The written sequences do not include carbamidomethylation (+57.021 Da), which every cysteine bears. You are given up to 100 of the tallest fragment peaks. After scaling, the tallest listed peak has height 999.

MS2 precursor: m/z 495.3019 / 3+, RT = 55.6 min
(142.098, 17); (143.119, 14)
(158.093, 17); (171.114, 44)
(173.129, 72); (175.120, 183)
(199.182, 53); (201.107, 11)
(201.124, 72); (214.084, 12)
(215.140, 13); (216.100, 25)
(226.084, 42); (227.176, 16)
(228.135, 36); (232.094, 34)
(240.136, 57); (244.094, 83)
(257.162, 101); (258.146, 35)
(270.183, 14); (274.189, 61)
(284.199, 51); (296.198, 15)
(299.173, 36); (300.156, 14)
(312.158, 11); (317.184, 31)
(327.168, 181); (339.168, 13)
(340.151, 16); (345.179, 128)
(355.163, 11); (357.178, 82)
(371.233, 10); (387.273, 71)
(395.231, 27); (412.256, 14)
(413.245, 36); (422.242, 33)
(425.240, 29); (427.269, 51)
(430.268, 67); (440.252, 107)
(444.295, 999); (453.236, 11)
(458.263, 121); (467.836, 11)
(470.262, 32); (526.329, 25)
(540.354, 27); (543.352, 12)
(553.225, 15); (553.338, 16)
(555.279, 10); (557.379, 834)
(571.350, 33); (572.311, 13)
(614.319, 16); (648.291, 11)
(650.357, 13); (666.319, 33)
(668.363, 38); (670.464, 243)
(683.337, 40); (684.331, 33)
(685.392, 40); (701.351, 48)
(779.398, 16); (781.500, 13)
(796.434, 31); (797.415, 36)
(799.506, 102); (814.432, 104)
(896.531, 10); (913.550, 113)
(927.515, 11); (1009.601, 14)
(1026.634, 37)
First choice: ISGSILNELIGLVR, probability 99%
Modifications: none
Chemical formula: C66H118N18O20
Theoretical neutral mass: 1482.8770 Da
Mass error: +4.6 ppm
From protein: Cullin-associated NEDD8-dissociated protein 1 (CAND1, Q86VP6)
Residues: 730-743
Protein's organism: Homo sapiens
Observed mass: 1482.884 Da
Residues whose order the peaks leave open: I1-S2
Fragment annotation: 444.30 (y4); 557.38 (y5); 670.46 (y6); 175.12 (y1); 327.17 (b4-18); 345.18 (b4); 458.26 (b5); 913.55 (y8); 440.25 (b5-18); 814.43 (b8); 799.51 (y7); 257.16 (y2-17); 244.09 (int(NE)); 357.18 (int(LNE)); 173.13 (a2); 201.12 (b2); 387.27 (y3); 430.27 (a5); 274.19 (y2); 240.14 (b3-18); 199.18 (int(IL-28)); 427.27 (y4-17); 284.20 (int(LIG)); 171.11 (int(IG)); 226.08 (int(NE-18)); 685.39 (b7); 668.36 (b7-17); 1026.63 (y9); 228.14 (int(LN)); 413.25 (int(ELIG)); 797.42 (b8-17); 258.15 (b3); 232.09 (int(SGS)); 571.35 (b6); 470.26 (int(ILNE)); 317.18 (a4); 540.35 (y5-17); 216.10 (int(NE-28)); 158.09 (y1-17); 553.34 (b6-18); 227.18 (int(IL)); 270.18 (int(GLV)); 143.12 (int(IG-28)); 1009.60 (y9-17); 339.17 (int(LNE-18)); 781.50 (y7-18); 214.08 (int(SGS-18)); 543.35 (a6); 927.52 (b9); 371.23 (int(GSIL)); 896.53 (y8-17)

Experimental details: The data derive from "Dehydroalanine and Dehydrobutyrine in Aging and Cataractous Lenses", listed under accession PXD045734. Organism: Homo sapiens. Conditions of this sample: material: lens fiber cells; extract: urea-insoluble fraction. Digestion protease: trypsin. Instrument used: Q Exactive. Fragmentation used: HCD.